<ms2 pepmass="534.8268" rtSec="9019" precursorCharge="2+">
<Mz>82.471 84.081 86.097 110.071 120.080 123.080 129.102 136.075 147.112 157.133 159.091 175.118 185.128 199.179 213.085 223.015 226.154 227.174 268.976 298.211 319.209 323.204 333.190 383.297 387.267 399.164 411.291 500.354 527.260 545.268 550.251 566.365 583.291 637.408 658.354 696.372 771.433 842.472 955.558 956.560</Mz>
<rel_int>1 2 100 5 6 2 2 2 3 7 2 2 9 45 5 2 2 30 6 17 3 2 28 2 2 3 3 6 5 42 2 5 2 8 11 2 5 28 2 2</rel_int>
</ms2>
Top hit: ILALLPDWK (99%)
PTMs: none
Calculated mass: 1067.6379 Da
Bond coverage: 7 of 8
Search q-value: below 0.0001
Species: Saccharomyces cerevisiae
Stretches of unproven order: P6-D7
Identified fragments:
86.10  immonium L/I
199.18  a2+
545.27  y4+
227.17  b2+
333.19  y2+
842.47  y7+
298.21  b3+
658.35  y5+
185.13  int LA
157.13  int LA-CO
527.26  y4-H2O+
213.09  int PD
771.43  y6+
399.16  int PDW
411.29  b4+
147.11  y1+
159.09  immonium W
129.10  y1-H2O+
84.08  immonium K-NH3
956.56  y8+ 13C
955.56  y8+
383.30  a4+

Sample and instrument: Sample from Saccharomyces cerevisiae. Sample conditions: material: whole cell lysate, affinity pulldown eluate; medium: YPD; time: mid-exponential phase. Protein digestion was performed with trypsin. Source instrument: Q Exactive.